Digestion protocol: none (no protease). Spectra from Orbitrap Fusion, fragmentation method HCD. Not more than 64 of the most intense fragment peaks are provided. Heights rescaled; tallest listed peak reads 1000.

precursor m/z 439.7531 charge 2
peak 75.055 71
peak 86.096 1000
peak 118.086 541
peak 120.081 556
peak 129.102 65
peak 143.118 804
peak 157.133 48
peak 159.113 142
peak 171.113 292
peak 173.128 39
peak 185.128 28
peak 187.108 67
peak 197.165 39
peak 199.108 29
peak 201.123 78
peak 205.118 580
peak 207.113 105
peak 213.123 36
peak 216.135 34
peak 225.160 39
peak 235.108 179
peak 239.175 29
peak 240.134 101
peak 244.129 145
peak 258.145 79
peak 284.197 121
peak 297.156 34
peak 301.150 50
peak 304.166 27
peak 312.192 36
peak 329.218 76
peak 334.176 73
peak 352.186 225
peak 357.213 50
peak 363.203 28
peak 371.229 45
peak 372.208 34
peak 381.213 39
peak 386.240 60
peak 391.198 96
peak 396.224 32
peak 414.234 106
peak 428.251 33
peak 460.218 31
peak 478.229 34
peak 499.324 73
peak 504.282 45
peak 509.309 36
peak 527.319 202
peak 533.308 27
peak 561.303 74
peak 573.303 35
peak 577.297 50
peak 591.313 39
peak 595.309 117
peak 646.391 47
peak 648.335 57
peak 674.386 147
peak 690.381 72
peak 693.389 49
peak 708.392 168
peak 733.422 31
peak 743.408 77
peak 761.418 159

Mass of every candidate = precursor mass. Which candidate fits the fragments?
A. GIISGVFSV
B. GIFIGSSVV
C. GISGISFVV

Option A. Tally of matched b and y ions: 12 for A, 4 for B and 6 for C.

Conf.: confident, 99%
Assignments: 118.086 [y1] | 205.118 [y2] | 352.186 [y3] | 595.309 [y6] | 708.392 [y7] | 171.113 [b2] | 284.197 [b3] | 371.229 [b4] | 428.251 [b5] | 527.319 [b6] | 674.386 [b7] | 761.418 [b8] | 187.108 [y2-H2O] | 334.176 [y3-H2O] | 577.297 [y6-H2O] | 690.381 [y7-H2O] | 509.309 [b6-H2O] | 743.408 [b8-H2O] | 143.118 [a2] | 499.324 [a6] | 646.391 [a7] | 733.422 [a8] | 173.128 [int IS-CO] | 201.123 [int IS] | 207.113 [int FS-CO] | 235.108 [int FS] | 240.134 [int ISG-H2O] | 244.129 [int SGV] | 258.145 [int ISG] | 304.166 [int GVF] | 357.213 [int ISGV] | 391.198 [int SGVF] | 86.096 [imm(L/I)] | 120.081 [imm(F)]